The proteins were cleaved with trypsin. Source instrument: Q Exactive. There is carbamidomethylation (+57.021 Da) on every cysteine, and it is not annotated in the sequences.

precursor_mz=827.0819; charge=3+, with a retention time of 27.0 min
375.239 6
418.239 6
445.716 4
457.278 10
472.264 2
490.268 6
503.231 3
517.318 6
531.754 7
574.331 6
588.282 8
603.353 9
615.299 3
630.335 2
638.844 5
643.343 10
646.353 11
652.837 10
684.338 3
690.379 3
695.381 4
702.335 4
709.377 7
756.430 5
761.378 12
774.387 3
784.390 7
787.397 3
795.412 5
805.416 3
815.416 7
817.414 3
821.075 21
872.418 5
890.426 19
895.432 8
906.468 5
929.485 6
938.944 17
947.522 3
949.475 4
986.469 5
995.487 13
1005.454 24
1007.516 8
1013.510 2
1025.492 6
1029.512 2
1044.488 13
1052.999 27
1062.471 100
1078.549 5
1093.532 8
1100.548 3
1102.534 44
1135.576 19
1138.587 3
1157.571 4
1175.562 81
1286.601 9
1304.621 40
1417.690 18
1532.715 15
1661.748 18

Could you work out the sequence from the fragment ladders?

The precursor sits at m/z 827.0819 with charge 3+, so the neutral mass is 2478.224 Da.

We read the y series from the C-terminus, starting from water plus a proton (19.018):
y? 418.239: +399.221 = unidentified residues
y? 517.318: +99.079 = V
y? 646.353: +129.035 = E
y? 761.378: +115.025 = D
y? 890.426: +129.048 = E
y? 1005.454: +115.028 = D
y? 1062.471: +57.017 = G
y? 1175.562: +113.091 = L/I
y? 1304.621: +129.059 = E
y? 1417.690: +113.069 = L/I
y? 1532.715: +115.025 = D
y? 1661.748: +129.033 = E
Between the last y ion and the whole peptide (MH+): 817.48 = unidentified residues

b ions read from the N-terminal end; the starting point is a proton (1.007):
b? 375.239: +374.232 = unidentified residues
b? 490.268: +115.029 = D
b? 603.353: +113.085 = L/I
b? 690.379: +87.026 = S
b? 947.522: +257.143 = tentatively E + K, or R + T, order unknown

Between the cleavages of b 690.379 and y 1661.748, by the precursor mass: 128.11 = K

Reading, N- to C-terminus: {374.232}DLSKEDLELGDEDEV{399.221} (unresolved stretches are given as masses). Read L as L or I.

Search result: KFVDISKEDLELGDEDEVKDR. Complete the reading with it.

374.232: KFV, 374.232 by calculation
399.221: KDR, 399.223 by calculation
Peptide mass: 2478.213 Da (calculated).

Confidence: 99%
Ions assigned:
| m/z | ion |
|---|---|
| 1062.47 | y9 |
| 1175.56 | y10 |
| 1102.53 | y19 2+ |
| 1304.62 | y11 |
| 1053.00 | y18 2+ |
| 1005.45 | y8 |
| 821.08 | p-H2O 3+ |
| 890.43 | y7 |
| 1661.75 | y14 |
| 1417.69 | y12 |
| 938.94 | y16 2+ |
| 1532.72 | y13 |
| 1044.49 | y18-NH3 2+ |
| 995.49 | y17 2+ |
| 761.38 | y6 |
| 646.35 | y5 |
| 652.84 | b11 2+ |
| 603.35 | b5 |
| 1286.60 | y11-H2O |
| 588.28 | y10 2+ |
| 895.43 | y15 2+ |
| 1093.53 | y19-H2O 2+ |
| 709.38 | b12 2+ |
| 517.32 | y4 |
| 375.24 | b3 |
| 418.24 | y3 |
| 490.27 | b4 |
| 795.41 | b14 2+ |
| 986.47 | y17-H2O 2+ |
| 872.42 | y7-H2O |
| 702.34 | y18 3+ |
| 445.72 | y7 2+ |
| 503.23 | y8 2+ |
| 690.38 | b6 |
| 947.52 | b8 |
| 472.26 | b4-H2O |